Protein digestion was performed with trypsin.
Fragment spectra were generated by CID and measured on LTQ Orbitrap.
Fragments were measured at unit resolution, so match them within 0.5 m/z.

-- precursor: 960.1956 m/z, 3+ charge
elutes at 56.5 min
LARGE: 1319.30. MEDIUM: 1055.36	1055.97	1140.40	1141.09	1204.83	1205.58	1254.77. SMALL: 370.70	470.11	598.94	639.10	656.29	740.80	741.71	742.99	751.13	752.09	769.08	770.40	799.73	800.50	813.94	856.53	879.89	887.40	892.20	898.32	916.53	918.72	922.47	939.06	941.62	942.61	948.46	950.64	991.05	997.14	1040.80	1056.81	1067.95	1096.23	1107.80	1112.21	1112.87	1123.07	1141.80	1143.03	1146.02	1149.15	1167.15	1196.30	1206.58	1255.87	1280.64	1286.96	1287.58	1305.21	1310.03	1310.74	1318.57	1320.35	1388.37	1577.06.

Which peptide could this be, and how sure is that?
{"IQEVEGIEVVAINDLTDAKM[+15.9949]LAHLLK": "high, 99%"}

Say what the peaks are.
799.73 y(14)++ | 856.53 y(15)++ | 892.20 y(16)++ | 941.62 y(17)++ | 991.05 y(18)++ | 1055.97 y(19)++ | 1112.21 y(20)++ | 1205.58 y(22)++ | 1254.77 y(23)++ | 1319.30 y(24)++ | 922.47 y(25)+++ | 470.11 b(4) | 598.94 b(5) | 769.08 b(7) | 898.32 b(8) | 997.14 b(9) | 1096.23 b(10) | 751.13 b(7)-H2O | 1140.40 y(21)++ or b(21)-H2O++ | 752.09 b(7)-H2O isotope

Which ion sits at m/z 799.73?
The m/z 799.73 peak is y(14)++, meaning the last 14 residues (NDLTDAKMLAHLLK), charge 2+.